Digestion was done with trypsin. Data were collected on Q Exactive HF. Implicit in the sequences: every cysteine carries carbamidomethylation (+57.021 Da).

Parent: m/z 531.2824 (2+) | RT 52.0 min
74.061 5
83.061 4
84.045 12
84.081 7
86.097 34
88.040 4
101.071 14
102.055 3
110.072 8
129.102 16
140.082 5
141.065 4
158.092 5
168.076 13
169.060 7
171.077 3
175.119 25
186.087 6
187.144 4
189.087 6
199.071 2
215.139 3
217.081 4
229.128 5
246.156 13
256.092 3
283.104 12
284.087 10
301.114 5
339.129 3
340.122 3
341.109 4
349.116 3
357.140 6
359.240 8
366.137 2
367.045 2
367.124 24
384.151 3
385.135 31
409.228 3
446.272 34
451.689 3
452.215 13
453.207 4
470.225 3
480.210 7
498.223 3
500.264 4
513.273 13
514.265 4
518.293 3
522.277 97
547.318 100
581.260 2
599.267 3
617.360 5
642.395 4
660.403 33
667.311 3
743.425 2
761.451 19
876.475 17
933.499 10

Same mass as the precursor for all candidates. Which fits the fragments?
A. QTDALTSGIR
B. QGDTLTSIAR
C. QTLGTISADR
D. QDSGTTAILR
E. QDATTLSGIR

B. Matching b and y ions: 2 for A, 11 for B, 2 for C, 2 for D and 2 for E.

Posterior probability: 0.99
Fragment ions:
* 175.119 = y1
* 246.156 = y2
* 359.240 = y3
* 446.272 = y4
* 547.318 = y5
* 660.403 = y6
* 761.451 = y7
* 876.475 = y8
* 933.499 = y9
* 186.087 = b2
* 301.114 = b3
* 229.128 = y2-NH3
* 642.395 = y6-H2O
* 168.076 = b2-H2O
* 169.060 = b2-NH3
* 283.104 = b3-H2O
* 284.087 = b3-NH3
* 384.151 = b4-H2O
* 385.135 = b4-NH3
* 498.223 = b5-NH3
* 599.267 = b6-NH3
* 101.071 = a1
* 158.092 = a2
* 522.277 = precursor-H2O(2+)
* 171.077 = internal-TS-H2O
* 187.144 = internal-TL-CO
* 189.087 = internal-TS
* 199.071 = internal-DT-H2O
* 215.139 = internal-TL
* 217.081 = internal-DT
* 74.061 = immonium T
* 84.045 = immonium Q-NH3
* 86.097 = immonium L/I
* 88.040 = immonium D